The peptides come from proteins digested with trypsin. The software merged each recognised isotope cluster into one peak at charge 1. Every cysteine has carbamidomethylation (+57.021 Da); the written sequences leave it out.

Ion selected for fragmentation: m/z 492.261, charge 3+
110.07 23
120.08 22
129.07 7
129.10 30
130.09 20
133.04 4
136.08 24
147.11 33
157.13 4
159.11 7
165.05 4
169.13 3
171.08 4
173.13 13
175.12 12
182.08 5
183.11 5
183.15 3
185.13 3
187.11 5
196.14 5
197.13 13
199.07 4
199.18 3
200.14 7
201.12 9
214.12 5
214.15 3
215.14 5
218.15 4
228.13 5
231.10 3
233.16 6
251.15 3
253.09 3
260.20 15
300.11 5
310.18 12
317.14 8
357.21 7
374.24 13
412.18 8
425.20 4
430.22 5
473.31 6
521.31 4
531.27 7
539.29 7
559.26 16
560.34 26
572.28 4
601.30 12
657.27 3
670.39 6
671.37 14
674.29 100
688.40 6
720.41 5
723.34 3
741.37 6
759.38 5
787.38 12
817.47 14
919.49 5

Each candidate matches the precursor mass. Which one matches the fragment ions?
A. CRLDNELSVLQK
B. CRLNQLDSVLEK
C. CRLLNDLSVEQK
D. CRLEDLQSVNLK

D, i.e. CRLEDLQSVNLK. Totals of matched b and y ions: 3 for A, 3 for B, 3 for C and 11 for D.

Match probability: 99%
Annotated peaks: 147.11 -> y1+ | 260.20 -> y2+ | 374.24 -> y3+ | 473.31 -> y4+ | 560.34 -> y5+ | 688.40 -> y6+ | 317.14 -> b2+ | 430.22 -> b3+ | 559.26 -> b4+ | 674.29 -> b5+ | 787.38 -> b6+ | 129.10 -> y1-H2O+ | 130.09 -> y1-NH3+ | 357.21 -> y3-NH3+ | 670.39 -> y6-H2O+ | 671.37 -> y6-NH3+ | 300.11 -> b2-NH3+ | 657.27 -> b5-NH3+ | 133.04 -> a1+ | 531.27 -> a4+ | 759.38 -> a6+ | 159.11 -> internal SV-CO | 187.11 -> internal SV | 200.14 -> internal NL-CO | 214.12 -> internal VN | 228.13 -> internal NL